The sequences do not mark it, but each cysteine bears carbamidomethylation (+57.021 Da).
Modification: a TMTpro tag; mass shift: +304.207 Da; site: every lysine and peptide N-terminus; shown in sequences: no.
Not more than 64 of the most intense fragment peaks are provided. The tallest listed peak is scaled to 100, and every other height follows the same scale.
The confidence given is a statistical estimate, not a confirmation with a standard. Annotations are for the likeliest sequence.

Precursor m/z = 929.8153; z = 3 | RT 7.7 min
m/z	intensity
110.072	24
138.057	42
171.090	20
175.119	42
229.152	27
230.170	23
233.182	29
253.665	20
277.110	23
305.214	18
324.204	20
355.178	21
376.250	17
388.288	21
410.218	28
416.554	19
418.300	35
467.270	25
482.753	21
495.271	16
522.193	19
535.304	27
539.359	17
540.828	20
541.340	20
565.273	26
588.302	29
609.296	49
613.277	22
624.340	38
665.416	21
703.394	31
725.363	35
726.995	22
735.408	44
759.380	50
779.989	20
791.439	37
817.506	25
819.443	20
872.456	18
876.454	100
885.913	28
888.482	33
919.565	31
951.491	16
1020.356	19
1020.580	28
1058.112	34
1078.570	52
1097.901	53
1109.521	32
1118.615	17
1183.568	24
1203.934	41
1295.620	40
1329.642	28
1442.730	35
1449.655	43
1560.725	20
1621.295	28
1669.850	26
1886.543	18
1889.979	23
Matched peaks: 175.119 [y1+], 872.456 [y8+], 1329.642 [y12+], 1442.730 [y13+], 1669.850 [y16+], 609.296 [b3+], 876.454 [b6+], 110.072 [immonium H], 305.214 [whole tag]
Best match: CSGPLGIEGGIISNQQITASSTHR - good
Formula: C110[13C]7H196N34[15N]2O40S
Monoisotopic mass: 2786.4306 Da
Explained intensity: 18%
Cleavages seen: 7 of 23
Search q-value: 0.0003
Taxon: Homo sapiens
Neutral mass: 2786.424 Da

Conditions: The sample was taken from Homo sapiens. Recorded for this sample: run type: fraction series; material: spinal cord tissue; extract: high-pH reversed-phase peptide fraction; fraction: 87. Digestion was done with trypsin. Fragmentation: HCD; instrument: Orbitrap Astral.